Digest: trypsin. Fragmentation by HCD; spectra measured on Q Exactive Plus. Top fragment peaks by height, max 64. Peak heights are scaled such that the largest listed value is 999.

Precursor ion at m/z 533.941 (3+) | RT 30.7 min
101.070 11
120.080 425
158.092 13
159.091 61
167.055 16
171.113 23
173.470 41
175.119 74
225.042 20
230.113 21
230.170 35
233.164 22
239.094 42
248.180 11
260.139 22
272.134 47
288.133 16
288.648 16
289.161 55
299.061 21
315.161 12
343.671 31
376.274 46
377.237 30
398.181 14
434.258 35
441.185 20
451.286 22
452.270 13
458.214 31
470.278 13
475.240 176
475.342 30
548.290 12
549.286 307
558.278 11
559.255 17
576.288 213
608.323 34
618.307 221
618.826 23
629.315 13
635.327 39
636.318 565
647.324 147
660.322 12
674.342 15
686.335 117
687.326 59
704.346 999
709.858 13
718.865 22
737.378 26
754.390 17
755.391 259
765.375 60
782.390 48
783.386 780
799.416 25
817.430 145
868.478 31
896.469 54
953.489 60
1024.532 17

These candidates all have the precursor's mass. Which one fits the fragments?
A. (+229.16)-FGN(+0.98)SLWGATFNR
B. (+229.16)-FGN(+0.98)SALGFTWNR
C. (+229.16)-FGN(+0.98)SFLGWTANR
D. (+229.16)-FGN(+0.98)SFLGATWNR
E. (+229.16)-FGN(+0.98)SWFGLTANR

D, which is (+229.16)-FGN(+0.98)SFLGATWNR. A count of matched b and y ions gives 7 for A, 10 for B, 12 for C, 16 for D and 6 for E.

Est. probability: 99%
Peak labels:
| m/z | ion |
|---|---|
| 120.080 | imm F |
| 158.092 | y1-NH3 |
| 159.091 | imm W |
| 171.113 | internal-LG |
| 175.119 | y1 |
| 230.113 | internal-GAT |
| 230.170 | tag ion |
| 260.139 | internal-TW-CO |
| 272.134 | y2-NH3 |
| 288.133 | internal-TW |
| 288.648 | y4++ |
| 289.161 | y2 |
| 315.161 | y5-H2O++ |
| 343.671 | y6-H2O++ |
| 377.237 | b1 |
| 434.258 | b2 |
| 458.214 | y3-NH3 |
| 475.240 | y3 |
| 549.286 | b3 |
| 558.278 | y4-H2O |
| 559.255 | y4-NH3 |
| 576.288 | y4 |
| 608.323 | a4 |
| 618.307 | b4-H2O |
| 629.315 | y5-H2O |
| 636.318 | b4 |
| 647.324 | y5 |
| 686.335 | y6-H2O |
| 687.326 | y6-NH3 |
| 704.346 | y6 |
| 755.391 | a5 |
| 765.375 | b5-H2O |
| 783.386 | b5 |
| 799.416 | y7-H2O |
| 817.430 | y7 |
| 868.478 | a6 |
| 896.469 | b6 |
| 953.489 | b7 |
| 1024.532 | b8 |